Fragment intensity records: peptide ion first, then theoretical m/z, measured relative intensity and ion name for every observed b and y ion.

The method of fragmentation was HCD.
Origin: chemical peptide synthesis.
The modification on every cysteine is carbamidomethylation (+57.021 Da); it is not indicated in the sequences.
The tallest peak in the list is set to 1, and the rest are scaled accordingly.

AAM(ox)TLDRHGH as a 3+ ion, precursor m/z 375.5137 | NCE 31
143.081 / 0.36 = b2,
156.077 / 1.00 = y1,
213.098 / 0.33 = y2,
253.633 / 0.06 = y4²⁺,
311.146 / 0.06 = y5²⁺,
350.157 / 0.13 = y3,
367.688 / 0.34 = y6²⁺,
418.212 / 0.45 = y7²⁺,
491.730 / 0.27 = y8²⁺,
506.258 / 0.18 = y4,
527.248 / 0.19 = y9²⁺,
621.285 / 0.30 = y5,
734.369 / 0.36 = y6,
835.417 / 0.26 = y7

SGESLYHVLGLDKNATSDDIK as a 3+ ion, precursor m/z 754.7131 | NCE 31
145.061 / 0.24 = b2,
147.113 / 0.56 = y1,
260.197 / 1.00 = y2,
274.103 / 0.32 = b3,
361.135 / 0.21 = b4,
375.224 / 0.16 = y3,
387.674 / 0.02 = b7²⁺,
474.219 / 0.11 = b5,
490.251 / 0.05 = y4,
496.256 / 0.17 = y9²⁺,
553.770 / 0.07 = y10²⁺,
577.283 / 0.15 = y5,
610.312 / 0.05 = y11²⁺,
637.283 / 0.05 = b6,
638.823 / 0.14 = y12²⁺,
678.330 / 0.29 = y6,
695.365 / 0.18 = y13²⁺,
700.364 / 0.05 = b13²⁺,
744.899 / 0.16 = y14²⁺,
749.368 / 0.56 = y7,
757.386 / 0.09 = b14²⁺,
774.342 / 0.20 = b7,
792.904 / 0.04 = b15²⁺,
813.428 / 0.37 = y15²⁺,
843.428 / 0.03 = b16²⁺,
863.411 / 0.43 = y8,
873.410 / 0.25 = b8,
886.944 / 0.03 = b17²⁺,
894.960 / 0.34 = y16²⁺,
944.458 / 0.07 = b18²⁺,
951.502 / 0.10 = y17²⁺,
986.494 / 0.21 = b9,
991.505 / 0.08 = y9,
995.018 / 0.18 = y18²⁺,
1001.971 / 0.27 = b19²⁺,
1043.516 / 0.10 = b10,
1058.513 / 0.02 = b20²⁺,
1059.539 / 0.06 = y19²⁺,
1088.050 / 0.02 = y20²⁺,
1106.532 / 0.09 = y10,
1156.600 / 0.09 = b11,
1219.616 / 0.02 = y11,
1271.627 / 0.12 = b12,
1276.638 / 0.10 = y12,
1389.722 / 0.09 = y13,
1399.722 / 0.02 = b13,
1488.790 / 0.03 = y14

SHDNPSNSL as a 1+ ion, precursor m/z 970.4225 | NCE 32
225.098 / 0.57 = b2,
340.125 / 0.44 = b3,
454.168 / 1.00 = b4,
517.262 / 0.63 = y5,
551.221 / 0.16 = b5,
631.305 / 0.10 = y6,
638.253 / 0.07 = b6,
752.296 / 0.20 = b7,
839.328 / 0.14 = b8,
883.390 / 0.11 = y8

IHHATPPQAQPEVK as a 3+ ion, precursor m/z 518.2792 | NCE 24
147.113 / 0.03 = y1,
246.181 / 0.06 = y2,
251.150 / 0.04 = b2,
280.651 / 0.04 = b5²⁺,
329.177 / 0.14 = b6²⁺,
336.190 / 0.01 = y6²⁺,
377.703 / 0.14 = b7²⁺,
388.209 / 0.03 = b3,
441.733 / 0.22 = b8²⁺,
448.745 / 0.08 = y8²⁺,
459.246 / 0.03 = b4,
472.277 / 0.22 = y4,
477.251 / 0.10 = b9²⁺,
497.272 / 1.00 = y9²⁺,
541.281 / 0.06 = b10²⁺,
560.294 / 0.33 = b5,
583.314 / 0.03 = y11²⁺,
600.335 / 0.05 = y5,
651.844 / 0.03 = y12²⁺,
654.328 / 0.01 = b12²⁺,
657.347 / 0.02 = b6,
671.372 / 0.25 = y6,
799.431 / 0.08 = y7,
882.458 / 0.02 = b8,
896.484 / 0.15 = y8,
953.495 / 0.01 = b9,
993.536 / 0.02 = y9